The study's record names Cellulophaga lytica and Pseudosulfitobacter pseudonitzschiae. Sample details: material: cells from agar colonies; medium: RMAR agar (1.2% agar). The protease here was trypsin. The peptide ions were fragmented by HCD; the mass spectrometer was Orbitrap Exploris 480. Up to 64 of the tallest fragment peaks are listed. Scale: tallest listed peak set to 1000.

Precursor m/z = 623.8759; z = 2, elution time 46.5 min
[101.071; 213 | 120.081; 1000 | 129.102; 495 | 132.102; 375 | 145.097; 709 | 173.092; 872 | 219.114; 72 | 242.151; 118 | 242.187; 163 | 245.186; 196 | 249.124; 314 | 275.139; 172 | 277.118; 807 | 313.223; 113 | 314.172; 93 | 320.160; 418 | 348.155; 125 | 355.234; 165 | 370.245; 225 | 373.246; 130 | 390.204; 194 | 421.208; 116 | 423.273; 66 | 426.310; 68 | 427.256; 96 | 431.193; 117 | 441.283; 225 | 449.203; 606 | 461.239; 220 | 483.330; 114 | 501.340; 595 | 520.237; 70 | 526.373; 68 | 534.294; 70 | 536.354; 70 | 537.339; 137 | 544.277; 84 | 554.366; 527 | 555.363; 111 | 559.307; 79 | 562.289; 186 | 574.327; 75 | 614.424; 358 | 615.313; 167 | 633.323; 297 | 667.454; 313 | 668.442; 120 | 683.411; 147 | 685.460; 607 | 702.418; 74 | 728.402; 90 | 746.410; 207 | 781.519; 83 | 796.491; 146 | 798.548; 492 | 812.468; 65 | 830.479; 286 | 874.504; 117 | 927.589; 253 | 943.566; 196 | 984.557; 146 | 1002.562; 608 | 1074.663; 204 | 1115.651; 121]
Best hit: TAFEIALKQLI [confident, 99%]
Molecular formula: C59H99N13O16 | Theoretical neutral mass: 1245.7333 Da | Share of listed intensity explained: 80% | Bonds covered: 9 of 10 | Protein: Glu/Leu/Phe/Val dehydrogenase (Celly_2037, F0RDU8) | Protein's organism: Cellulophaga lytica
Interpreted peaks:
[101.071; 213 "Imm-Q" | 120.081; 1000 "Imm-F" | 129.102; 495 "none" | 132.102; 375 "y1" | 145.097; 709 "a2" | 173.092; 872 "b2" | 219.114; 72 "int(AF)" | 242.151; 118 "int(QL)" | 242.187; 163 "int(LK)" | 245.186; 196 "y2" | 249.124; 314 "int(FE-CO)" | 275.139; 172 "none" | 277.118; 807 "int(FE)" | 313.223; 113 "int(ALK)" | 314.172; 93 "int(EIA)" | 320.160; 418 "b3" | 348.155; 125 "int(AFE)" | 355.234; 165 "y3-H2O" | 370.245; 225 "int(LKQ)" | 373.246; 130 "y3" | 390.204; 194 "int(FEI)" | 421.208; 116 "a4" | 423.273; 66 "none" | 426.310; 68 "int(IALK)" | 427.256; 96 "int(EIAL)" | 431.193; 117 "b4-H2O" | 441.283; 225 "int(ALKQ)" | 449.203; 606 "b4" | 461.239; 220 "int(AFEI)" | 483.330; 114 "y4-H2O" | 501.340; 595 "y4" | 520.237; 70 "none" | 526.373; 68 "none" | 534.294; 70 "a5" | 536.354; 70 "none" | 537.339; 137 "none" | 544.277; 84 "b5-H2O" | 554.366; 527 "none" | 555.363; 111 "none" | 559.307; 79 "none" | 562.289; 186 "b5" | 574.327; 75 "none" | 614.424; 358 "y5" | 615.313; 167 "b6-H2O" | 633.323; 297 "b6" | 667.454; 313 "none" | 668.442; 120 "y6-NH3" | 683.411; 147 "none" | 685.460; 607 "y6" | 702.418; 74 "none" | 728.402; 90 "b7-H2O" | 746.410; 207 "b7" | 781.519; 83 "y7-NH3" | 796.491; 146 "none" | 798.548; 492 "y7" | 812.468; 65 "none" | 830.479; 286 "none" | 874.504; 117 "b8" | 927.589; 253 "y8" | 943.566; 196 "none" | 984.557; 146 "b9-H2O" | 1002.562; 608 "b9" | 1074.663; 204 "y9" | 1115.651; 121 "b10"]